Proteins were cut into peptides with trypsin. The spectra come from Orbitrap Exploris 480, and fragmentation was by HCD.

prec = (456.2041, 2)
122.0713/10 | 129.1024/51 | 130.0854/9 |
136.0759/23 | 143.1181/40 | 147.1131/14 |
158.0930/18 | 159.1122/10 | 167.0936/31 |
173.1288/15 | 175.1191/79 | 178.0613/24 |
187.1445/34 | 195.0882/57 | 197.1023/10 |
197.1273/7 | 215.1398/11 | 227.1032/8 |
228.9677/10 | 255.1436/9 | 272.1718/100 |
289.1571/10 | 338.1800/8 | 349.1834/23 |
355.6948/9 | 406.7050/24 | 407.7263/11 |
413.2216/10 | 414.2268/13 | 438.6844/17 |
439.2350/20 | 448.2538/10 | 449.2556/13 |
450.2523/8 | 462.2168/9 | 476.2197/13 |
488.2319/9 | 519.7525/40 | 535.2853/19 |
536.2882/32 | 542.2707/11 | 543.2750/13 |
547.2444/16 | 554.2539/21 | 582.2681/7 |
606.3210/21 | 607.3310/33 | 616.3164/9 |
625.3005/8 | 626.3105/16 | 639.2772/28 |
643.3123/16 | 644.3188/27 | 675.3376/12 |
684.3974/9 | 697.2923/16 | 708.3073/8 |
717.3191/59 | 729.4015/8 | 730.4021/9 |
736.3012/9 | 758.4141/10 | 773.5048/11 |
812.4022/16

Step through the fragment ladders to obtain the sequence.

A precursor at m/z 456.2041 with charge 2+ means a neutral mass of 910.394 Da.

The y ions, taken from the C-terminus, build up from water plus a proton (19.018):
y1 175.1191: +156.1013 = R
y2 338.1800: +163.0609 = Y
y3 439.2350: +101.0550 = T
y4 554.2539: +115.0189 = D
y5 717.3191: +163.0652 = Y
Gap from the last y ion to MH+: 194.08 = a gap consistent with G + H

Putting the steps together: [194.08]YDTYR. This is not a full sequence.

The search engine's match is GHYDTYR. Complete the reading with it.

- GH: calculated 194.080, observed 194.08
Its calculated mass is 910.393 Da, and the precursor gives 910.394.

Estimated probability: 98%
Peaks accounted for: 175.12 y1 | 717.32 y5 | 195.09 b2 | 167.09 a2 | 136.08 Imm-Y | 554.25 y4 | 439.24 y3 | 158.09 y1-NH3 | 338.18 y2